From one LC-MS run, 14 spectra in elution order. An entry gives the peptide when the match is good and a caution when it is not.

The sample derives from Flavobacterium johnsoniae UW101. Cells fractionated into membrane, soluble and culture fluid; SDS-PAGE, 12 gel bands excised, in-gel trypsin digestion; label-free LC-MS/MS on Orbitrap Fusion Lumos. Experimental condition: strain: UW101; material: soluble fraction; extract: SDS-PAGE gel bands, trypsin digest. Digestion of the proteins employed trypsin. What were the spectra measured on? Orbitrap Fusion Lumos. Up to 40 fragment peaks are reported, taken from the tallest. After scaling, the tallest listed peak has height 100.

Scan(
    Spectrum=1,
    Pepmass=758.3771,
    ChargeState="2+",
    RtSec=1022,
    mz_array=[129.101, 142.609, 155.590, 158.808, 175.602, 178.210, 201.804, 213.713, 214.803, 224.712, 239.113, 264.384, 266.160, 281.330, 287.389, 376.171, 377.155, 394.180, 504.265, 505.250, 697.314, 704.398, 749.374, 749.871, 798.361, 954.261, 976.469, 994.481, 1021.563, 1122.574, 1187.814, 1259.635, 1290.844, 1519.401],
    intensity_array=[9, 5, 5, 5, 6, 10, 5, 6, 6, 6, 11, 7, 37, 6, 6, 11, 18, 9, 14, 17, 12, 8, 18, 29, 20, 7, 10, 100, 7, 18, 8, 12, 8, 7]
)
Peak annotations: y10 (994.481); int HK (266.160); parent-NH3^2 (749.871); y8 (798.361); b3-NH3 (377.155); y11 (1122.574); parent-H2O^2 (749.374); b4-NH3 (505.250); b9^2 (504.265); y7 (697.314); y12 (1259.635); b2-H2O (239.113); b3-H2O (376.171); y10-H2O (976.469); b3 (394.180); y1-H2O (129.101)
Hits:
  QQHKPVTTSGAM[Dioxidation]AK [35%]

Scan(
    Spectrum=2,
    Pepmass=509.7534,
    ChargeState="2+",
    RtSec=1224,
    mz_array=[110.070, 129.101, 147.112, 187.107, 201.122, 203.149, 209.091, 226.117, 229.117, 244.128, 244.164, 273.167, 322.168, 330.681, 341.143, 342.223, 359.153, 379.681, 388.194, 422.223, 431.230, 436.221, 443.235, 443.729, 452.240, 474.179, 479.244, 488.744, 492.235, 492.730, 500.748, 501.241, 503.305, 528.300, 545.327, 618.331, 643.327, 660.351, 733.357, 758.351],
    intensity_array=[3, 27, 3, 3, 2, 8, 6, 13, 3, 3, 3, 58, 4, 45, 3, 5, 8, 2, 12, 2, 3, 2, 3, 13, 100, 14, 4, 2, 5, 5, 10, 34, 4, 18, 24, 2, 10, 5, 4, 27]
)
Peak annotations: y6^2 (452.240); y4^2 (330.681); parent-NH3^2 (501.241); y5-NH3 (758.351); y3 (545.327); y3-NH3 (528.300); b4 (474.179); b2-H2O (226.117); y6-NH3^2 (443.729); y5^2 (388.194); y4-NH3 (643.327); parent-H2O^2 (500.748); b3 (359.153); y1 (203.149); y2-NH3 (342.223); y4 (660.351); y4-NH3^2 (322.168); b2 (244.128); y6-H2O^2 (443.235); b3-H2O (341.143); y5-NH3^2 (379.681)
Hits:
  DKDDWRR[Dimethyl] [75%]
  DKDDWR[Dimethyl]R [15%]
These differ only in where the modification sits.
Protein: Glycosyl hydrolase-like 10 domain-containing protein (Fjoh_4809, A5FAG6)

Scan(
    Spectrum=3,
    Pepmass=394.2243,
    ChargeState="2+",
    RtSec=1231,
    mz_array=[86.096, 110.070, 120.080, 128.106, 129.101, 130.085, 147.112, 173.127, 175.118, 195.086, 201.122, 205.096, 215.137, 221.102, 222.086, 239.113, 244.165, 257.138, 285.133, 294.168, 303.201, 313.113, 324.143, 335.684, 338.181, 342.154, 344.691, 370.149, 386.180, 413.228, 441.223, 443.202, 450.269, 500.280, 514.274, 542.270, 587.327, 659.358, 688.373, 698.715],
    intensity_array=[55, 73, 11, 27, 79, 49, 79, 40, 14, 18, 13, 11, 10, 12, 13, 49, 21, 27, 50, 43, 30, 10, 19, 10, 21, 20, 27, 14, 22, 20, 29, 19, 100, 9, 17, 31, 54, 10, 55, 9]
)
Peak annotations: y4 (450.269); y1-H2O (129.101); y1 (147.112); H immonium (110.070); y6 (688.373); y5 (587.327); int HF (285.133); y1-NH3 (130.085); int TH (239.113); y5^2 (294.168); a2 (173.127); b5 (542.270); y3 (303.201); int HFGV (441.223); y6^2 (344.691); int HF-CO (257.138); int THF (386.180); b3 (338.181); int HFG (342.154); int THFG (443.202); a5 (514.274); b2 (201.122); int TH-H2O (221.102); int FG (205.096); F immonium (120.080); y6-H2O^2 (335.684)
Hits:
  VTHFGVK [99%]
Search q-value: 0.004 | Protein: Two component transcriptional regulator, LuxR family (Fjoh_1791, A5FJ00) | Specificity: one end was not made by the enzyme

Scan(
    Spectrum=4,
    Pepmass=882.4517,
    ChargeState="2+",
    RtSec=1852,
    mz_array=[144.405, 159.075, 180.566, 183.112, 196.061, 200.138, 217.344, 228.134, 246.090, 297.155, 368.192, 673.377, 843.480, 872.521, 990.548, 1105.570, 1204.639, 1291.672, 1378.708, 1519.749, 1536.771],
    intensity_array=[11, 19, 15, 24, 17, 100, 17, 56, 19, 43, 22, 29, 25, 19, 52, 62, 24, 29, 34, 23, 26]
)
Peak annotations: a2 (200.138); y9 (1105.570); b2 (228.134); y8 (990.548); b3-H2O (297.155); y12 (1378.708); y11 (1291.672); y5 (673.377); y14 (1536.771); y7 (843.480); y10 (1204.639); y14-NH3 (1519.749); b4-H2O (368.192); int SA (159.075)
Hits:
  NLSASSVDFAVRPW[Oxidation]AK [70%]

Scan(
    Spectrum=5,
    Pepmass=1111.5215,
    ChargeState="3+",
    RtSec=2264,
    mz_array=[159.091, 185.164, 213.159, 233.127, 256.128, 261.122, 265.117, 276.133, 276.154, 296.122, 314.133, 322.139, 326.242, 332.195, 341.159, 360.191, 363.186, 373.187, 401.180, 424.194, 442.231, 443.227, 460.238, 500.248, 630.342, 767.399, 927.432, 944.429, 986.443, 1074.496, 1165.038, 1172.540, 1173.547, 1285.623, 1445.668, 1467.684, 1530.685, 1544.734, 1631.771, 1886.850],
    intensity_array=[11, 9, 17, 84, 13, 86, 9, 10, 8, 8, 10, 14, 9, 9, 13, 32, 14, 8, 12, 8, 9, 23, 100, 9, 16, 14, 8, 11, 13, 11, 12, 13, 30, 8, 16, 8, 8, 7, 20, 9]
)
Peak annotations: y4 (460.238); int PY (261.122); int PY-CO (233.127); int PYV (360.191); y20^2 (1173.547); y14 (1631.771); y6 (630.342); y12 (1445.668); y7 (767.399); int TYG (322.139); y3 (363.186); int PGW (341.159); b3 (256.128); b9 (986.443); y20-NH3^2 (1165.038); b4-H2O (401.180); W immonium (159.091); y16-NH3^2 (944.429); y9 (1074.496); int PSE (314.133); int TY (265.117); b5-H2O (500.248); b17 (1886.850); y4-H2O (442.231); y8 (927.432); int PSE-H2O (296.122); y2 (276.154); y13 (1544.734)
Hits:
  SAPYVTYGFPGWTC[Carbamidomethyl]ISVNKEFC[Carbamidomethyl]HGIPSEK with an M+1 precursor [90%]
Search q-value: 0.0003 | Protein: Methionine aminopeptidase (map, A5FNM5)

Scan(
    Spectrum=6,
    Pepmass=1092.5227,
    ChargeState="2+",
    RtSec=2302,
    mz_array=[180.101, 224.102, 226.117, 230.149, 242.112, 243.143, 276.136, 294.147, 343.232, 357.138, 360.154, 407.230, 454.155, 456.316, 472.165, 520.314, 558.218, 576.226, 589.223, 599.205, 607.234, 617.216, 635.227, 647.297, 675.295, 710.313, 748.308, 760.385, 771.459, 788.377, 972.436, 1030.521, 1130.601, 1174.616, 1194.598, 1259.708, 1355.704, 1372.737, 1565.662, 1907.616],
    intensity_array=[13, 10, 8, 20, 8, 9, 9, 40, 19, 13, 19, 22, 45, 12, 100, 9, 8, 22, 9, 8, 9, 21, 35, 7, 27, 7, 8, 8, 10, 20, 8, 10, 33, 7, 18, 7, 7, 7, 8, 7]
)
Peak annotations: b5 (472.165); b5-H2O (454.155); y2 (294.147); b6 (635.227); y10-CH4SO (1130.601); b12^2 (675.295); int PFDSE (576.226); y3 (407.230); b6-H2O (617.216); y2-CH4SO (230.149); y3-CH4SO (343.232); int PFD (360.154); y10 (1194.598); b4 (357.138); y4-CH4SO (456.316); b3-H2O (224.102); y7-CH4SO (771.459); int NK (243.143); y4 (520.314); a6 (607.234); y2-H2O (276.136); b3 (242.112); b9-H2O (972.436); b14 (1565.662); b7 (748.308); y12-CH4SO (1372.737)
Hits:
  [Acetyl]-AGADDYLNKPFDSEVLLM[Oxidation]K [85%]
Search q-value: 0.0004 | Protein: Two component transcriptional regulator, winged helix family (Fjoh_3460, A5FEA3)

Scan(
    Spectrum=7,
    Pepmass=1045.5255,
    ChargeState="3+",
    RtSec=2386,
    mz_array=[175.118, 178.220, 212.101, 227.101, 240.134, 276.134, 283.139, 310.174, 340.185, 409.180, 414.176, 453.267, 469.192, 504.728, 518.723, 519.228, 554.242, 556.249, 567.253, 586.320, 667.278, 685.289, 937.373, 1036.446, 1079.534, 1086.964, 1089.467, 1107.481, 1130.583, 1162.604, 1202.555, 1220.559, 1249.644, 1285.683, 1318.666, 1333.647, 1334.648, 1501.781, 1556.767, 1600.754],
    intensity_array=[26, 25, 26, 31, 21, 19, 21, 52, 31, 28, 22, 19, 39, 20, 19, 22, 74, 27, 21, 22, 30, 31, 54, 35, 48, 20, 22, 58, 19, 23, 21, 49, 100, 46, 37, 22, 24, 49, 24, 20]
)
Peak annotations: b10^2 (554.242); b10 (1107.481); b8 (937.373); y2 (310.174); y12 (1501.781); b11 (1220.559); b8^2 (469.192); b9 (1036.446); int PEL (340.185); b6 (685.289); int PE (227.101); b6-H2O (667.278); b4 (409.180); b5 (556.249); b12 M+1 (1334.648); y9 (1162.604); b12 (1333.647); b10-H2O (1089.467); y4 (586.320); int HFE (414.176); b9^2 M+1 (519.228); b11-H2O (1202.555); int FQ (276.134); int PELL (453.267); b9^2 (518.723)
Hits:
  [Acetyl]-ASAHFEHDVALIDGKPELLSTFQYIYK [40%]

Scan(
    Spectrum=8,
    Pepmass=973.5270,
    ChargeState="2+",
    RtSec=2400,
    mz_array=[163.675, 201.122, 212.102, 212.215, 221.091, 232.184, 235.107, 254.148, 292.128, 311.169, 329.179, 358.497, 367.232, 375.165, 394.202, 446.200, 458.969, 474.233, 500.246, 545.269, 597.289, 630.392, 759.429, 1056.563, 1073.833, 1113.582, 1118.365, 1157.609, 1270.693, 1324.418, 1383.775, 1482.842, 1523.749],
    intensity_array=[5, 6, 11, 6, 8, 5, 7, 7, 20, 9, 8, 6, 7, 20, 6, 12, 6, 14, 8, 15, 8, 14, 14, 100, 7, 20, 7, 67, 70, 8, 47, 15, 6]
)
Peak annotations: y10 (1056.563); y12 (1270.693); y11 (1157.609); y13 (1383.775); b3 (292.128); b6-H2O (545.269); y14 (1482.842); y6 (630.392); y7 (759.429); b5-H2O (446.200); int PAEEGI (597.289); int GATV (329.179); int YG (221.091); b2 (235.107); int TV (201.122)
Hits:
  AYGATVILTPAEEGIIGSR[Dimethyl] [80%]

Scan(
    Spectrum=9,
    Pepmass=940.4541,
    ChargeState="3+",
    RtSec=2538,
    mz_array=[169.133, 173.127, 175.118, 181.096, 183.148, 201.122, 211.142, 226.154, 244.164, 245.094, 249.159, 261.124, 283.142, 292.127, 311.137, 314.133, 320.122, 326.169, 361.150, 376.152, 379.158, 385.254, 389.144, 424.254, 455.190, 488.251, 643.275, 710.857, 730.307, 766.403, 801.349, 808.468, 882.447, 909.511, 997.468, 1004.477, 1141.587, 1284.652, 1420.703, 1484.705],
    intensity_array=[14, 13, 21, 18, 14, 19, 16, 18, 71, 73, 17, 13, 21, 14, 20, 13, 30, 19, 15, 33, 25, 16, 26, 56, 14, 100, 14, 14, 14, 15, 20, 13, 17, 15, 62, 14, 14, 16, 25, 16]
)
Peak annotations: b2 (245.094); y1 (175.118); b2-CH4SO (181.096); y3 (385.254); y7 (909.511); y6 (808.468)
Hits:
  M[Oxidation]PMPIDLKVDYTDGTSETFYIPLR with an M+1 precursor [75%]
  MP[Oxidation]MPIDLKVDYTDGTSETFYIPLR with an M+1 precursor [5%]
These differ only in where the modification sits.

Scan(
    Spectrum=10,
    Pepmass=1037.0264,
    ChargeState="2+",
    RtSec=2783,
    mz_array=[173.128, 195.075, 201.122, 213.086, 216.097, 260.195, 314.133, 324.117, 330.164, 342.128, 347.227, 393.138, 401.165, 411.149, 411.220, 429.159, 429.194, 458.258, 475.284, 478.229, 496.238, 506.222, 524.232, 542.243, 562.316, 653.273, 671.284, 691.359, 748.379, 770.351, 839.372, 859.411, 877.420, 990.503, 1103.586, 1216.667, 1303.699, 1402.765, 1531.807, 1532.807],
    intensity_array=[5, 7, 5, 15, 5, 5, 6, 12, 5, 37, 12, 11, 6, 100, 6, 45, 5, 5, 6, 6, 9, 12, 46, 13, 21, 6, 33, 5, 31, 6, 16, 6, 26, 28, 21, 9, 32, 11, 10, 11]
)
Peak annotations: b4-H2O (411.149); b5-H2O (524.232); b4 (429.159); b3 (342.128); b6 (671.284); y12 (1303.699); y7 (748.379); y9 (990.503); y8 (877.420); y5 (562.316); y10 (1103.586); b8-H2O (839.372); b2 (213.086); b5 (542.243); b3-H2O (324.117); y3 (347.227); y14 M+1 (1532.807); y13 (1402.765); y14 (1531.807); y11 (1216.667); b2-H2O (195.075); b7 (770.351); b6-H2O (653.273); y8-H2O (859.411); a4 (401.165); y4 (475.284); a3 (314.133); int SI (201.122); int SQ (216.097); y2 (260.195); int LEGE (429.194); int ESI (330.164); y6 (691.359); y4-NH3 (458.258); int SI-CO (173.128)
Hits:
  [Delta:H(2)C(2)]-EGESIEVSLLLEGESQSLK [90%]
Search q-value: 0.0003 | Protein: TonB-dependent receptor (Fjoh_1260, A5FKG9)

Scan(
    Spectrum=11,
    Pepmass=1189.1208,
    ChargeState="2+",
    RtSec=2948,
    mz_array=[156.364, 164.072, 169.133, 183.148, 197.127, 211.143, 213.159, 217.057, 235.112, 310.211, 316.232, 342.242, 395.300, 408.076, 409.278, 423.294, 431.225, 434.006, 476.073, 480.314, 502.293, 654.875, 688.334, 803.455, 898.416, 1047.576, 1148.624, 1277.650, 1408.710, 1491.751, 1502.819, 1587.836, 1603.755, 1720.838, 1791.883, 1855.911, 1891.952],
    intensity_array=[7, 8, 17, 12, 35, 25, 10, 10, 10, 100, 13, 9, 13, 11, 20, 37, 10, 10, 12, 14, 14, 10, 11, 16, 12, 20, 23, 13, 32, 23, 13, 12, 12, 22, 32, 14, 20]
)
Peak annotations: b3 (310.211); b4 (423.294); int PV (197.127); y16-CH4SO (1791.883); y12 (1408.710); b2 (211.143); y10 (1148.624); y13-CH4SO (1491.751); int PVIV (409.278); y9 (1047.576); int PV-CO (169.133); y7 (803.455); y4 (502.293); int PVIVA (480.314); y16 (1855.911); y11 (1277.650); a4 (395.300); a2 (183.148); int VI (213.159)
Hits:
  IPVIVATQM[Oxidation]METMITSLTPTR[Dimethyl] [35%]

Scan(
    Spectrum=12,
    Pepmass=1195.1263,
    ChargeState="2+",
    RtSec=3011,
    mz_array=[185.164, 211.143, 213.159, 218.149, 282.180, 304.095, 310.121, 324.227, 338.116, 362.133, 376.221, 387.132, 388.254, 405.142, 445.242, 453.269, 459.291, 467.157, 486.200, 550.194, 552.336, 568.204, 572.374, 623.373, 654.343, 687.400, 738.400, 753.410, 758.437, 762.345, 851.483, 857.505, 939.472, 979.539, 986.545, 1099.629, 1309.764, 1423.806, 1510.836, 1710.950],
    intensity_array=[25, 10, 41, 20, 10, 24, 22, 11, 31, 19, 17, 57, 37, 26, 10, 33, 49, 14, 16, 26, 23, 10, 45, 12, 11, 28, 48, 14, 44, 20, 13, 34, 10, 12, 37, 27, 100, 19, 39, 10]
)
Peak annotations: y13 (1309.764); int C[Propionamide]ET-H2O (387.132); y5 (459.291); y6 (572.374); y8 (758.437); b2 (213.159); y15 (1510.836); y4 (388.254); y10 (986.545); y9 (857.505); int PLLE (453.269); int YC[Propionamide] (338.116); y7 (687.400); y11 (1099.629); int C[Propionamide]ET (405.142); a2 (185.164); int C[Propionamide]E (304.095); int PLLEV (552.336); int YC[Propionamide]-CO (310.121); y2 (218.149); b6-H2O (762.345); y14 (1423.806); b3 (376.221); int YC[Propionamide]E (467.157); int PLLEVA (623.373); int PLL (324.227); y17 (1710.950); int YC[Propionamide]ET (568.204); int PL (211.143)
Hits:
  VLYC[Propionamide]ETVSNPLLEVADIAGLAK [75%]

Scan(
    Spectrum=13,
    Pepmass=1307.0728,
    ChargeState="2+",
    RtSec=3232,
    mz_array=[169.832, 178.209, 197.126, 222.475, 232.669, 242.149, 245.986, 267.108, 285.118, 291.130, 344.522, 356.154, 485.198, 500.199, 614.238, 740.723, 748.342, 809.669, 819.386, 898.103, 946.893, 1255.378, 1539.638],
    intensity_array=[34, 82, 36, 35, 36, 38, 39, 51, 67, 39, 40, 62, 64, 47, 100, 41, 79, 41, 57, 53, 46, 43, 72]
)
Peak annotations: b5 (614.238); y7 (748.342); y13 (1539.638); b2 (285.118); b4 (485.198); b3 (356.154); y8 (819.386); b2-H2O (267.108)
Hits:
  [Acetyl]-NQAEEFISIWEEFEAGETNEAK [40%]

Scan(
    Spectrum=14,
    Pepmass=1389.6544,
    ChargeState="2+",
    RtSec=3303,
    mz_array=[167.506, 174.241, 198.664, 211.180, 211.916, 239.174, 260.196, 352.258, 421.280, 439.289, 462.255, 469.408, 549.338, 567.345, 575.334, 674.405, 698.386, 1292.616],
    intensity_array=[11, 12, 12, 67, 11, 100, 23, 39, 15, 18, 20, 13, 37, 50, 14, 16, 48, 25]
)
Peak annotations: b2 (239.174); a2 (211.180); b5 (567.345); b6 (698.386); b3 (352.258); b5-H2O (549.338); y2 (260.196); y4 (462.255); b4 (439.289); y6 (674.405); b4-H2O (421.280); y5 (575.334)
Hits:
  [Delta:H(2)C(2)]-VIISQMFDEAYVYDM[Oxidation]QEVISDIK [40%]